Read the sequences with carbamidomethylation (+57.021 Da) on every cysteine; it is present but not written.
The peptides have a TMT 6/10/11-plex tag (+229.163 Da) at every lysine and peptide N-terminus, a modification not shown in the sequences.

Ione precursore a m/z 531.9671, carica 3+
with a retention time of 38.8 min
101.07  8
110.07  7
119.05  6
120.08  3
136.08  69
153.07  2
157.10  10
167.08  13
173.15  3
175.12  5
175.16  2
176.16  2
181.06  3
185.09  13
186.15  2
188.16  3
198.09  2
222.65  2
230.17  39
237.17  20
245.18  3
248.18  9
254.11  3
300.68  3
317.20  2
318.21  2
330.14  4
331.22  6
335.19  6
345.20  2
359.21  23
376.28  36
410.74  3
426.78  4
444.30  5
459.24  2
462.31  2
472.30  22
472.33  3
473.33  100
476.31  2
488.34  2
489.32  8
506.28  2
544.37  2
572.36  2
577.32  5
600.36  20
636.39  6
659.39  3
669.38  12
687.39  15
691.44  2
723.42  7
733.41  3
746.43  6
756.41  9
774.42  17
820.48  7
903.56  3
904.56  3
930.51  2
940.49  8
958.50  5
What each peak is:
* 101.07 = imm(Q)
* 136.08 = imm(Y)
* 157.10 = int. SP-CO
* 167.08 = int. SP-H2O
* 185.09 = int. SP
* 230.17 = tag ion
* 237.17 = y2++
* 331.22 = a1+
* 359.21 = b1+
* 376.28 = y1+
* 410.74 = y5++
* 444.30 = a2+
* 472.30 = b2+
* 473.33 = y2+
* 572.36 = a3+
* 600.36 = b3+
* 636.39 = y3+
* 659.39 = a4+
* 669.38 = b4-H2O+
* 687.39 = b4+
* 723.42 = y4+
* 746.43 = a5+
* 756.41 = b5-H2O+
* 774.42 = b5+
* 820.48 = y5+
* 930.51 = a7+
* 940.49 = b7-H2O+
* 958.50 = b7+
Top hit: EIQSSPSYPK, near certain
Modifications: only the fixed ones; Chemical formula: C66[13C]8H118N14[15N]2O22; Calculated mass: 1592.8816 Da; Precursor error: -1.3 ppm; Bonds covered: 9 of 9; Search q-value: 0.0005; From protein: Collagen alpha-2(VI) chain (COL6A2, A0A669DD31); Protein positions: 131-140; Species: Oreochromis niloticus

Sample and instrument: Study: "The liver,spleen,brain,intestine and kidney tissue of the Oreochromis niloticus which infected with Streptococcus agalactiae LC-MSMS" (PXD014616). The material is from Oreochromis niloticus niloticus. Sample conditions: fraction: 10. Digestion: trypsin. Which instrument and fragmentation? Q Exactive and HCD.